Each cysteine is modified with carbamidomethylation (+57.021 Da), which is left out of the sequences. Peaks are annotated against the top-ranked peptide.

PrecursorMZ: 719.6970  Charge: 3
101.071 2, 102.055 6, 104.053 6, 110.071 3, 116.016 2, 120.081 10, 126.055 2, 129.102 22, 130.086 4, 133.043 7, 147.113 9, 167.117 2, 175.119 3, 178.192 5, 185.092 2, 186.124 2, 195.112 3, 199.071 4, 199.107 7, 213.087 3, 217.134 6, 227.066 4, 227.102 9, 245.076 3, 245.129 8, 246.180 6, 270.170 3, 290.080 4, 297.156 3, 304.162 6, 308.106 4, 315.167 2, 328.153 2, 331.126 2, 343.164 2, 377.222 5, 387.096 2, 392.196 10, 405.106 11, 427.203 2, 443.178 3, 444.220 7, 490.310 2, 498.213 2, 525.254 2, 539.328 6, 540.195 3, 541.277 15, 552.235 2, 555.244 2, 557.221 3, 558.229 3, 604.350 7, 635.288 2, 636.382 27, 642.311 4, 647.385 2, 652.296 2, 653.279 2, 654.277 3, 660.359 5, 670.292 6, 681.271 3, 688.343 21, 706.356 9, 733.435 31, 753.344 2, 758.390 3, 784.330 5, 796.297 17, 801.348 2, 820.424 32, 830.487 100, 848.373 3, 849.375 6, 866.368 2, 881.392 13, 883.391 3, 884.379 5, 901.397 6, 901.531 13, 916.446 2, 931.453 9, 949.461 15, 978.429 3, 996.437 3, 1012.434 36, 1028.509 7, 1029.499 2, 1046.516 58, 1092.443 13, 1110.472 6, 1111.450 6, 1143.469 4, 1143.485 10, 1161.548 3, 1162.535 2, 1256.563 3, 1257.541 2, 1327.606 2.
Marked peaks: 830.49: y8+, 1012.43: b9+, 733.44: y7+, 636.38: y6+, 901.53: y9+, 227.10: b4++, 133.04: imm(C(cam)), 104.05: imm(M), 539.33: y5+, 884.38: b8+, 1143.47: b10+, 110.07: imm(H), 1256.56: b11+, 270.17: y5++, 175.12: y1+, 866.37: b8-H2O+, 1327.61: b12+, 101.07: imm(Q), 498.21: b9-NH3++
Interpretation: MPSHCLSAQMLAPPPPGLPR
Confidence: 99%
Modified residues: only the fixed ones | Formula: C94H153N27O25S3 | Precursor mass error: -0.1 ppm | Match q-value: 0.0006 | Order not fixed by the main ion series: M1-H4, C5-A8, P16-P19

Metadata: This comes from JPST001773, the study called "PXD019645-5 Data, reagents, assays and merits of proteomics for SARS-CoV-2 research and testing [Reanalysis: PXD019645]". Peptides were produced with trypsin as the protease. The data come from Orbitrap Fusion Lumos.